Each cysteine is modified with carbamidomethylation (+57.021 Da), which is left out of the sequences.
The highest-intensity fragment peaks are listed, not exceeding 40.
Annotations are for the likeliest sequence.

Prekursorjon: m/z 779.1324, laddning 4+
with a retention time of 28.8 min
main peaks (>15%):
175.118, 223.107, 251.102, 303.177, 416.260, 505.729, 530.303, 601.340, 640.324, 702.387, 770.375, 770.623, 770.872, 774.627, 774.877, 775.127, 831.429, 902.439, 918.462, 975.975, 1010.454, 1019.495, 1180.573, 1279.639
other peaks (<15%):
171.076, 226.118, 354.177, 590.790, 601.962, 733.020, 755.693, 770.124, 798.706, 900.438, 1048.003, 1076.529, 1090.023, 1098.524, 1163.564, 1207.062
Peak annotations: 175.118 = y1; 303.177 = y2; 416.260 = y3; 530.303 = y4; 601.340 = y5; 702.387 = y6; 831.429 = y7; 918.462 = y8; 1076.529 = y10; 1163.564 = y11; 251.102 = b2; 1180.573 = b11; 590.790 = b11 2+; 1279.639 = b12; 640.324 = b12 2+; 902.439 = b17 2+; 601.962 = b17 3+; 975.975 = b18 2+; 1048.003 = b20 2+; 1098.524 = b21 2+; 223.107 = a2; 774.627 = precursor-H2O 4+; 774.877 = precursor-NH3 4+; 226.118 = internal-PQ; 354.177 = internal-PQQ; 775.127 = precursor-NH3 4+ iso1
Candidate sequences:
- SYIEVSHGLGHVPQQNGFSGTSETANIQR (99%)
Modified residues: none | Formula: C133H205N41O46 | Calculated monoisotopic mass: 3112.4962 Da | Explained intensity: 77% | Bonds covered: 15 of 28 | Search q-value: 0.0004 | Order taken from the database: S1-Y2, I3-H11, P13-G17

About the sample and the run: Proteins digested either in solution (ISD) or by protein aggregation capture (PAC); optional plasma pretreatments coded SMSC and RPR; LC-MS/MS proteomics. The protein sample was treated with trypsin for digestion. Fragmentation | HCD.